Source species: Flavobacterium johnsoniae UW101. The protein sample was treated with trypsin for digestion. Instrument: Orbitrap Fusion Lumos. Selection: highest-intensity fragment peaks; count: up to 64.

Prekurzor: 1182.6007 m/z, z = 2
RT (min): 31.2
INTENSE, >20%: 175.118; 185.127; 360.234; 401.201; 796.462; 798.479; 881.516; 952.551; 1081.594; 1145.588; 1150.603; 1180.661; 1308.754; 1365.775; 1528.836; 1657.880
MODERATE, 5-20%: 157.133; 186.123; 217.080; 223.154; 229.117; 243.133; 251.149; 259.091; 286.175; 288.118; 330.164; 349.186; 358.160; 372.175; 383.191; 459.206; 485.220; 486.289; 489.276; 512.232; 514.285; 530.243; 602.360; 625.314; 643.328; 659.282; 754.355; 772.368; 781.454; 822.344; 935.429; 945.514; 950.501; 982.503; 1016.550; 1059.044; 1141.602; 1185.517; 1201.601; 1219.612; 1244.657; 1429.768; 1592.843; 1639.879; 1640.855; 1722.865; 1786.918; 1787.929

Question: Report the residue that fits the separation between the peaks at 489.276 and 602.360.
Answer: The separation is 113.084, consistent with leucine or isoleucine (L/I) at residue mass 113.084.

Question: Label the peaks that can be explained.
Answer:
- y1 +R, 175.118
- y3 +GK, 360.234
- y4 +E, 489.276
- y5 +L, 602.360
- y7 +PV, 798.479
- y8 +M(ox), 945.514
- y9 +A, 1016.550
- y10 +E, 1145.588
- y11 +V, 1244.657
- y13 +GK, 1429.768
- y14 +Y, 1592.843
- y17++ +LEE, 982.503
- b2 +LA, 185.127
- b3 +T, 286.175
- b4 +D, 401.201
- b5 +L, 514.285
- b6 +E, 643.328
- b7 +E, 772.368
- b8 +Y, 935.429
- b11 +GKV, 1219.612
- y7-NH3, 781.454
- y8-CH4SO, 881.516
- y9-CH4SO, 952.551
- y10-CH4SO, 1081.594
- y11-CH4SO, 1180.661
- y12-CH4SO, 1308.754
- y13-CH4SO, 1365.775
- y14-CH4SO, 1528.836
- y15-CH4SO, 1657.880
- y16-CH4SO, 1786.918
- b4-H2O, 383.191
- b6-H2O, 625.314
- b7-H2O, 754.355
- b11-H2O, 1201.601
- a2, 157.133
- a5, 486.289
- p-CH4SO++, 1150.603
- int(ATD), 288.118
- int(TDL), 330.164
- int(YGK), 349.186
- int(DLE), 358.160
- int(LEE), 372.175
- int(TDLE), 459.206
- y16-CH4SO isotope, 1787.929

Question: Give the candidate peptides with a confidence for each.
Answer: {"LATDLEEYGKVEAM(ox)PVLEGKR": 0.99}

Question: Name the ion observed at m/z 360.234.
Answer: You are looking at y3 at m/z 360.234, which corresponds to the last 3 residues (GKR), charge 1+.

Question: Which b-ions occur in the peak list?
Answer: b2, b3, b4, b5, b6, b7, b8 and b11.